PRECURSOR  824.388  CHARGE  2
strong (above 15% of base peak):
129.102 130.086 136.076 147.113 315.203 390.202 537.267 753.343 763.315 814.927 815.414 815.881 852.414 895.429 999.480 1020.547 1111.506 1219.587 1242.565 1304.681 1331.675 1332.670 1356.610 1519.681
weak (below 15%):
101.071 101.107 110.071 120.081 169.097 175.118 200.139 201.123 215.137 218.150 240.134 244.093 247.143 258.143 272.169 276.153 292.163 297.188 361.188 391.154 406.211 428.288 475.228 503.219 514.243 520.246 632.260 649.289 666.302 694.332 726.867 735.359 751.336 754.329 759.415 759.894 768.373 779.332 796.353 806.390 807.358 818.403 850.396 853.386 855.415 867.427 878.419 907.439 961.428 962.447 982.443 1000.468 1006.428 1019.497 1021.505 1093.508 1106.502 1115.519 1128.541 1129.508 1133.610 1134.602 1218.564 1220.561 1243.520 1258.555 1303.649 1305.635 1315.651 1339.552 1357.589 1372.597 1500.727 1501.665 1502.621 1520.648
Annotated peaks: 101.107 -> a1 | 120.081 -> imm. F | 129.102 -> y1-H2O | 130.086 -> y1-NH3 | 136.076 -> imm. Y | 147.113 -> y1 | 244.093 -> int NE | 247.143 -> int FV | 258.143 -> y2-H2O | 276.153 -> y2 | 292.163 -> b2 | 390.202 -> y3 | 406.211 -> b3 | 503.219 -> b4-NH3 | 520.246 -> b4 | 537.267 -> y4 | 632.260 -> b5-NH3 | 649.289 -> b5 | 666.302 -> y5 | 751.336 -> b12^2+ | 753.343 -> y6 | 768.373 -> a6 | 779.332 -> b6-NH3 | 796.353 -> b6 | 815.881 -> parent-NH3^2+ | 852.414 -> y7 | 878.419 -> b7-NH3 | 895.429 -> b7 | 982.443 -> y8-NH3 | 999.480 -> y8 | 1093.508 -> b9-H2O | 1111.506 -> b9 | 1128.541 -> y9 | 1242.565 -> y10 | 1258.555 -> b10 | 1356.610 -> y11 | 1372.597 -> b11 | 1501.665 -> b12 | 1502.621 -> y12-NH3 | 1519.681 -> y12
Peptide call: KYNNEFVSEFNEK
Reliability: 99%
Close rivals: -
Modified residues: none
Share of listed intensity explained: 53%
Backbone bonds with an ion: 12 of 12
Source protein: tRNA-guanine(15) transglycosylase (tgtA, Q6LZL5)
Residues: 457-469
Measured neutral mass: 1646.761 Da
Residues whose order the peaks leave open: none

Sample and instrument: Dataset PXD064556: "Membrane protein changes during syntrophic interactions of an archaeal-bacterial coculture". Species in the dataset: Nitratidesulfovibrio vulgaris str. Hildenborough and Methanococcus maripaludis S2. The sample: treatment: monoculture; material: whole cells; medium: CCMA medium, anaerobic, 37 °C; time: stationary phase. The protease here was trypsin. Run on Orbitrap Exploris 480, fragmented with HCD.